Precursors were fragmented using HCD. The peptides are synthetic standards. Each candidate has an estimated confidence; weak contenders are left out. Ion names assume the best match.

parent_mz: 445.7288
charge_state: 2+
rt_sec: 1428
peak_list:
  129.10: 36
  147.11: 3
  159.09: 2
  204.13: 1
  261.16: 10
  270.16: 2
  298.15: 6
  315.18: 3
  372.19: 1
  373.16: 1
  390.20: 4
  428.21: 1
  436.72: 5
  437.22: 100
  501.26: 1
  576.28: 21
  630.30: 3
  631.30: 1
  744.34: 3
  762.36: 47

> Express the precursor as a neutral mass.
Take the m/z, subtract 1.00728, multiply what remains by 2, and you get 889.443 Da.

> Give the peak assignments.
y1 = 147.11, y2 = 204.13, y3 = 261.16, y4 = 390.20, y5 = 576.28, y6 = 762.36, b2 = 315.18, b3 = 501.26, b4 = 630.30, b6 = 744.34, y1-H2O = 129.10, y4-H2O = 372.19, b2-NH3 = 298.15, precursor-H2O^2 = 436.72, precursor-NH3^2 = 437.22, WW internal = 373.16, imm W = 159.09

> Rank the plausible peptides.
KWWEGGK
ID confidence: secure, 99%

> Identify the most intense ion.
m/z 437.22 is assigned as precursor-NH3^2, that is, the whole peptide after loss of ammonia.

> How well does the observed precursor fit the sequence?
Theoretical m/z = 445.7296, thus error = -1.8 ppm.

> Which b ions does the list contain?
b2, b3, b4 and b6.